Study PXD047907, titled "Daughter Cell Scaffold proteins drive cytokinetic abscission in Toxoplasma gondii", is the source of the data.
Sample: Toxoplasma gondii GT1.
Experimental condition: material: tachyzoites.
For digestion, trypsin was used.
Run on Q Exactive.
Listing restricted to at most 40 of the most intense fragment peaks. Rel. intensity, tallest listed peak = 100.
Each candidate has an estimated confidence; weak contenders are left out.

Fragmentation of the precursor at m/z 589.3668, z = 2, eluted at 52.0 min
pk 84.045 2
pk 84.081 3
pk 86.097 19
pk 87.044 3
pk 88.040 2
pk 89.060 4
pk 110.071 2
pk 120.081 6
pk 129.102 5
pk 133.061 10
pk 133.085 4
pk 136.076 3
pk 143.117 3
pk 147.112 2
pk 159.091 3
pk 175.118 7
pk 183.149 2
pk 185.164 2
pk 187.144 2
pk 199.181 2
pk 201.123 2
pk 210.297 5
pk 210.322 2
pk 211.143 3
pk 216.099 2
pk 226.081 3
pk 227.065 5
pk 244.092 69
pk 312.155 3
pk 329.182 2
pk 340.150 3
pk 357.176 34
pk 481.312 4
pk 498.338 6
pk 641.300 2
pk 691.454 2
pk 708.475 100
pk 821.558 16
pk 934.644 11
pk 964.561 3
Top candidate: DQLLPLPILR
Confidence: 99%
Also possible: none
Backbone bonds with an ion: 5 of 9; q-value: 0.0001; Protein: Uncharacterized protein (TGGT1_221690, S7UKA8); Species: Toxoplasma gondii; Residues the ladder does not order: D1-Q2, P5-L6, P7-L9
Peak assignments: immonium Q-NH3 at 84.045 | immonium L/I at 86.097 | a1 at 88.040 | y1 at 175.118 | int LP-CO at 183.149 | int LP at 211.143 | a2 at 216.099 | b2-H2O at 226.081 | b2-NH3 at 227.065 | b2 at 244.092 | a3 at 329.182 | b3-NH3 at 340.150 | b3 at 357.176 | y4-NH3 at 481.312 | y4 at 498.338 | y6-NH3 at 691.454 | y6 at 708.475 | y7 at 821.558 | y8 at 934.644